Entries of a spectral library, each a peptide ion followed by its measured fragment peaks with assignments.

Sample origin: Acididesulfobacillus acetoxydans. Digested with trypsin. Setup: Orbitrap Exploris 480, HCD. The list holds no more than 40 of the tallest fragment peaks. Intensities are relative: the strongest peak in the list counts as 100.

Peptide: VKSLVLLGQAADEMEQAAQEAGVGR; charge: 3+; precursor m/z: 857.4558
101.072:13 <imm. Q>, 104.053:9 <imm. M>, 110.072:14, 129.103:29, 155.083:9, 173.130:8, 175.121:14 <y1>, 232.142:34 <y2>, 253.096:11, 329.146:9 <internal EQA>
388.231:31 <y4>, 428.289:10 <b4>, 459.271:39 <y5>, 484.751:9 <y10-H2O²⁺>, 527.361:14 <b5>, 541.374:9, 588.314:44 <y6>, 640.444:13 <b6>, 716.372:51 <y7>, 753.531:26 <b7>
784.413:18 <b15-NH3²⁺>, 787.408:100 <y8>, 798.390:8, 841.430:8 <y9-NH3>, 848.457:10, 969.491:13 <y10-NH3>, 976.504:9, 986.505:35 <y10>, 1009.649:9 <b10>, 1041.549:7
1076.072:8, 1081.696:8, 1098.554:10, 1099.516:9, 1115.535:30 <y11>, 1237.662:8, 1246.593:9 <y12>, 1325.753:12, 1455.781:9 <b14>, 1584.837:8 <b15>
P(correct): 98%

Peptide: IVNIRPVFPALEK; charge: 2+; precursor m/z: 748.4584
105.067:20, 110.072:9, 120.081:14 <imm. F>, 129.103:33 <y1-H2O>, 130.087:7 <y1-NH3>, 136.077:12, 147.113:21 <y1>, 175.120:16, 181.062:7, 185.167:8 <a2>
199.072:9, 201.125:7, 216.099:78, 229.121:8, 258.147:9 <y2-H2O>, 276.157:11 <y2>, 329.183:21, 389.241:10 <y3>, 518.822:8 <b9²⁺>, 557.334:13 <y5>
570.318:29, 626.330:7, 634.842:52, 663.344:7, 692.366:10, 727.872:25, 792.524:7 <b7>, 805.470:14, 820.914:21, 849.427:75
884.944:66, 904.533:8, 939.584:23 <b8>, 958.480:100, 994.520:38, 1015.027:50, 1107.681:20 <b10>, 1122.593:8, 1220.765:18 <b11>, 1349.806:16 <b12>
P(correct): 99%

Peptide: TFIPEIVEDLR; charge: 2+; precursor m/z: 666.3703
107.839:3, 110.072:6, 110.204:3, 120.082:10 <imm. F>, 129.103:14, 136.077:6, 138.339:2, 143.119:7, 146.566:2, 147.114:3
155.082:3, 173.128:3, 175.120:7 <y1>, 183.152:3, 185.166:4, 199.110:5 <internal PE-CO>, 201.128:3, 205.706:3, 206.508:3, 221.129:38 <a2>
222.130:4, 227.104:9 <internal PE>, 236.205:3, 249.125:53 <b2>, 276.460:3, 288.205:23 <y2>, 340.191:8 <internal IPE>, 362.211:3 <b3>, 384.700:3, 485.766:36 <y8²⁺>
532.274:3 <y4>, 609.327:4, 631.345:10 <y5>, 683.323:8, 725.401:4, 744.425:19 <y6>, 873.481:14 <y7>, 970.525:100 <y8>, 1083.602:7 <y9>, 1105.556:4
P(correct): 99%

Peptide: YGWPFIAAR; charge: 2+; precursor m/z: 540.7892
101.071:16, 102.056:6, 120.081:28 <imm. F>, 129.066:16, 129.103:29, 136.077:18 <imm. Y>, 147.114:5, 159.093:77 <imm. W>, 175.121:7 <y1>, 186.088:24
191.120:6, 199.109:5, 199.182:6, 221.093:5 <b2>, 227.104:30, 229.131:18 <y2-NH3>, 233.167:5, 257.125:18, 337.705:13 <y6²⁺>, 342.215:5
430.279:10 <y4>, 464.289:10, 532.304:8, 562.322:7, 565.339:18, 577.345:11 <y5>, 614.344:9, 661.386:10, 674.402:100 <y6>, 697.417:5
708.408:5, 712.407:55, 755.485:40, 825.493:40, 854.550:7, 881.531:11, 896.537:7, 917.508:10 <y8>, 953.550:20, 1050.613:5
P(correct): 99%